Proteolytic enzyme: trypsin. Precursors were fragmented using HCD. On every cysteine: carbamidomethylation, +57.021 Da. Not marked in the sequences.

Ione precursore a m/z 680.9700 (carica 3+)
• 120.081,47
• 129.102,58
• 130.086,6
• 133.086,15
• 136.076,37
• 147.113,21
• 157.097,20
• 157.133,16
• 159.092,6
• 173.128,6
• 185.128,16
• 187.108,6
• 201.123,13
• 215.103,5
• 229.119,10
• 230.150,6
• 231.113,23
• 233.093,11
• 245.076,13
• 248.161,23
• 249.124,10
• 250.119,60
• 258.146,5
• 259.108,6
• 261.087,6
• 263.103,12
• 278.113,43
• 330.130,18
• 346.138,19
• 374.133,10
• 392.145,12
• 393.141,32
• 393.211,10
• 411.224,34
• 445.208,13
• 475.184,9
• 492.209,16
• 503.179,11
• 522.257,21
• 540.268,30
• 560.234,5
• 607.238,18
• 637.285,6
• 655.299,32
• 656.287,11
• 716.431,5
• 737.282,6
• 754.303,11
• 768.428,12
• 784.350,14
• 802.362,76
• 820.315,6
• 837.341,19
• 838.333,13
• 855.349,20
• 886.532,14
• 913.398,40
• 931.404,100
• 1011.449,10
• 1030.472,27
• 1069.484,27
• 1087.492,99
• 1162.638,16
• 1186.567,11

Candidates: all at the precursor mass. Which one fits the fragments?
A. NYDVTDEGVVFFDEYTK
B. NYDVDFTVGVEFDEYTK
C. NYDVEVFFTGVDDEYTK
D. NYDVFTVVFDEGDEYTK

Answer: B, NYDVDFTVGVEFDEYTK. Ion matches (b and y): 10 for A, 17 for B, 8 for C and 8 for D.

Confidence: high
Fragment assignments:
147.113: y1+
248.161: y2+
411.224: y3+
540.268: y4+
655.299: y5+
802.362: y6+
931.404: y7+
1030.472: y8+
1087.492: y9+
1186.567: y10+
278.113: b2+
393.141: b3+
492.209: b4+
607.238: b5+
754.303: b6+
855.349: b7+
1011.449: b9+
129.102: y1-H2O+
130.086: y1-NH3+
230.150: y2-H2O+
393.211: y3-H2O+
522.257: y4-H2O+
637.285: y5-H2O+
784.350: y6-H2O+
913.398: y7-H2O+
1069.484: y9-H2O+
261.087: b2-NH3+
475.184: b4-NH3+
737.282: b6-NH3+
837.341: b7-H2O+
838.333: b7-NH3+
250.119: a2+
157.097: internal-VG
173.128: internal-TV-CO
187.108: internal-DV-CO
201.123: internal-TV
215.103: internal-DV
229.119: internal-VE
231.113: internal-FT-H2O
245.076: internal-DE
249.124: internal-FT
258.146: internal-TVG
263.103: internal-DF
330.130: internal-DVD
374.133: internal-EFD-H2O
392.145: internal-EFD
120.081: immonium F
136.076: immonium Y